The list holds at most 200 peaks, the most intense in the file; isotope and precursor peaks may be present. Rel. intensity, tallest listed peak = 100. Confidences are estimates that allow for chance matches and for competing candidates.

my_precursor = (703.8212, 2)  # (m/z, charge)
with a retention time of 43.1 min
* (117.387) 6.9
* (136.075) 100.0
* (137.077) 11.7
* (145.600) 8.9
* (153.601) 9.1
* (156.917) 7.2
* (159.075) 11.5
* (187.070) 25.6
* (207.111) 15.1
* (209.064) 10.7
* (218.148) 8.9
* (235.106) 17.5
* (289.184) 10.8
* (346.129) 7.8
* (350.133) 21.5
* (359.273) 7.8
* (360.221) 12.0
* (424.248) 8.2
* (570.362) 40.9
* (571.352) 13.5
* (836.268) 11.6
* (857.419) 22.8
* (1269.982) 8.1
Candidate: GEYAEGDDPLAAAK
Chance of being right: 0.90
Not ruled out: none in contention
PTMs: none; Molecular formula: C60H91N15O24; Mass error: -5.9 ppm; Matched intensity: 75%; Protein: Phosphohydrolase (NITMOv2_2011, A0A0K2GBV8); Location: 44-57; Organism: Nitrospira moscoviensis; Neutral mass: 1405.628 Da; Order not shown by the fragments: G1-E2, A4-E5, G6-D8, P9-L10, A13-K14
Labelled peaks: 218.15 (y2 +AK), 289.18 (y3 +A), 360.22 (y4 +A), 570.36 (y6 +PL), 857.42 (y9 +GDD), 187.07 (b2 +GE), 350.13 (b3 +Y), 159.08 (a2), 207.11 (internal YA-CO), 235.11 (internal YA), 136.08 (Y immonium), 137.08 (Y immonium M+1)

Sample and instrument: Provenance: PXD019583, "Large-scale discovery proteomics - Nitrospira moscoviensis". The sample material stems from Nitrospira moscoviensis. Sample conditions: run type: fraction series; strain: M-1; genome: NZ_CP011801.1; material: cells; medium: NOB mineral salts medium with nitrite; setting: membrane bioreactor, steady state; extract: soluble protein fraction, high pH reversed-phase fractionated; fraction: high pH fraction 1. Digestion of the proteins employed trypsin. Which instrument? Q Exactive.